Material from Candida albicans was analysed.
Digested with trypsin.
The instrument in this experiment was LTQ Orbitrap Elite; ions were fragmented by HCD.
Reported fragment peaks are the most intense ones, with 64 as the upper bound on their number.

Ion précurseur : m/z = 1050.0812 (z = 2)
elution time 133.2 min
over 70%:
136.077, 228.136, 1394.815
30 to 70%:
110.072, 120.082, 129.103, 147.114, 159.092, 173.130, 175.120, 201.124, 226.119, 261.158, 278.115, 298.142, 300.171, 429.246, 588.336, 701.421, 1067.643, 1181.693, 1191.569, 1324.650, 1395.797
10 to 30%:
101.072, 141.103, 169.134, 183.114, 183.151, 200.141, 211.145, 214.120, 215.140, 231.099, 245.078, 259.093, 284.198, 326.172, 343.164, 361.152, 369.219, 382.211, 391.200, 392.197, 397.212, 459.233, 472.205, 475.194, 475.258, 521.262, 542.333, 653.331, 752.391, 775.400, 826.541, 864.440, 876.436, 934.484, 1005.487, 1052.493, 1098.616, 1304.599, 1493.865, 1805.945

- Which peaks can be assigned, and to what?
  129.103 y1-H2O
136.077 imm(Y)
147.114 y1
200.141 a2
214.120 internal-VGG
228.136 b2
343.164 internal-LDN
382.211 internal-NGPL
391.200 b3
475.258 y4
588.336 y5
701.421 y6
1067.643 y10
1181.693 y11
1394.815 y14
1493.865 y15

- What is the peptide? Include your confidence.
  INYNTVGGVNGPLVILDNVK, 99%

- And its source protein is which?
  V-type proton ATPase subunit B (VMA2, Q59PT0), residues 26 to 45.

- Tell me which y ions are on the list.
  y1, y4, y5, y6, y10, y11, y14 and y15.